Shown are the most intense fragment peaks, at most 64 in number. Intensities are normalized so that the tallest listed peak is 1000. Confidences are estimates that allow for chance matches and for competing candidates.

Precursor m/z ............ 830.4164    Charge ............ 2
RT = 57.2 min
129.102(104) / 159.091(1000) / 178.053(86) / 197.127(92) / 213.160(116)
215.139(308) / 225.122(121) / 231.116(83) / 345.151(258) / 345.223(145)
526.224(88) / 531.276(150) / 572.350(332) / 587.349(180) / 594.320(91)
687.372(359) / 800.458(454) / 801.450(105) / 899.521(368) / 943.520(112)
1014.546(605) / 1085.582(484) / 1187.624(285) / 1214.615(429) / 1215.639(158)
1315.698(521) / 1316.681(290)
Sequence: TGWTEADVLDQVGLR - highly likely
Mods: none | Formula: C72H114N20O25 | Monoisotopic mass: 1658.8264 Da | Share of listed intensity explained: 69% | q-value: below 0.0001 | Protein match: Adenosine kinase (RAM_11155, A0A9R0U7K0) | Residues: 202-216 | Order not shown by the fragments: T1-W3, Q11-V12, G13-R15
Peaks accounted for: 159.09 W immonium, 213.16 int VL, 345.15 b3, 345.22 y3, 572.35 y5, 687.37 y6, 800.46 y7, 899.52 y8, 1014.55 y9, 1085.58 y10, 1214.62 y11, 1315.70 y12

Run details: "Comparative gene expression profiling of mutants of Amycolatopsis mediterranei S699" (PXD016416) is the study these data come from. Species: Amycolatopsis mediterranei S699. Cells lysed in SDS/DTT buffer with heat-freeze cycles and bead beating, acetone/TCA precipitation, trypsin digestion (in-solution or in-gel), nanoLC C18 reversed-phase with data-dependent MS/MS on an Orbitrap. Recorded for this sample: material: cells. Proteins were cut into peptides with trypsin. For these measurements the instrument was Q Exactive.